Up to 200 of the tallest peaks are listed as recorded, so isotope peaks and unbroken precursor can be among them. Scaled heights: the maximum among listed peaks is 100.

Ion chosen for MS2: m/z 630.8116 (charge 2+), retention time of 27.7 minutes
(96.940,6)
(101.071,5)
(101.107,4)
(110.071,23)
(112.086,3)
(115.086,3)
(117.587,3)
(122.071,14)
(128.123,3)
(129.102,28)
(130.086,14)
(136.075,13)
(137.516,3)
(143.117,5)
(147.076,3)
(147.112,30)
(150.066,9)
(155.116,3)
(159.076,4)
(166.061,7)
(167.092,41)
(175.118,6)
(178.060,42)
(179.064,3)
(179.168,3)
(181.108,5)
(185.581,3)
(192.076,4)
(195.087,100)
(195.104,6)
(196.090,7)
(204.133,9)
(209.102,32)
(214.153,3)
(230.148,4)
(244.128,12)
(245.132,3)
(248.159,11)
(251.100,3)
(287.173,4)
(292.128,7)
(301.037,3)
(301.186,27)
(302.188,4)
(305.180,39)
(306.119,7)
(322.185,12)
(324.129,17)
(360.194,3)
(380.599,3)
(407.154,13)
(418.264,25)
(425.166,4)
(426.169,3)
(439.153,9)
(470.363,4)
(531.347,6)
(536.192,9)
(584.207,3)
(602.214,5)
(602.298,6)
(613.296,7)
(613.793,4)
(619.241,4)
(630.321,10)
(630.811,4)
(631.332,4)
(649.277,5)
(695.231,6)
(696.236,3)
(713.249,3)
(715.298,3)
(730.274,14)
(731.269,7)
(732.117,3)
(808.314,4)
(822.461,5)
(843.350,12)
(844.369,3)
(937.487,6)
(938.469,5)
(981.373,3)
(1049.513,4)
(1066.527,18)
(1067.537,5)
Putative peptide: GHEDYQIIGTK
Match confidence: 0.99
Also possible: none in contention
PTMs: none | Elemental formula: C55H85N15O19 | Calculated monoisotopic mass: 1259.6146 Da | Precursor mass error: -4.7 ppm | Bond coverage: 10 of 10 | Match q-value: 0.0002 | Precursor neutral mass: 1259.609 Da
Marked peaks: 101.07 is Q immonium | 101.11 is K immonium | 110.07 is H immonium | 129.10 is y1-18 | 130.09 is y1-17 | 136.08 is Y immonium | 147.11 is y1 | 159.08 is int. GT | 167.09 is a2 | 195.09 is b2 | 196.09 is b2 iso1 | 230.15 is y2-18 | 248.16 is y2 | 287.17 is y3-18 | 292.13 is int. YQ | 305.18 is y3 | 306.12 is b3-18 | 324.13 is b3 | 407.15 is int. DYQ | 418.26 is y4 | 439.15 is b4 | 531.35 is y5 | 536.19 is int. EDYQ | 584.21 is b5-18 | 602.21 is b5 | 602.30 is y10^2 | 630.81 is p^2 | 713.25 is b6-17 | 730.27 is b6 | 822.46 is y7 | 843.35 is b7 | 937.49 is y8 | 1049.51 is y9-17 | 1066.53 is y9 | 1067.54 is y9 iso1

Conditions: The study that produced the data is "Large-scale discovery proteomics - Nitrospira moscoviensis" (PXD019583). The sample was sourced from Nitrospira moscoviensis. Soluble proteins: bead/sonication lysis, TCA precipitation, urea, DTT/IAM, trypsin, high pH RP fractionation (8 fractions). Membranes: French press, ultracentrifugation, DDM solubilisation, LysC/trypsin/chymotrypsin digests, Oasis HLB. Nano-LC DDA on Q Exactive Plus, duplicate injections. Sample conditions: run type: fraction series; strain: M-1; genome: NZ_CP011801.1; material: cells; medium: NOB mineral salts medium with nitrite; setting: membrane bioreactor, steady state; extract: soluble protein fraction, high pH reversed-phase fractionated; fraction: high pH fraction 3. Protein cleavage by trypsin.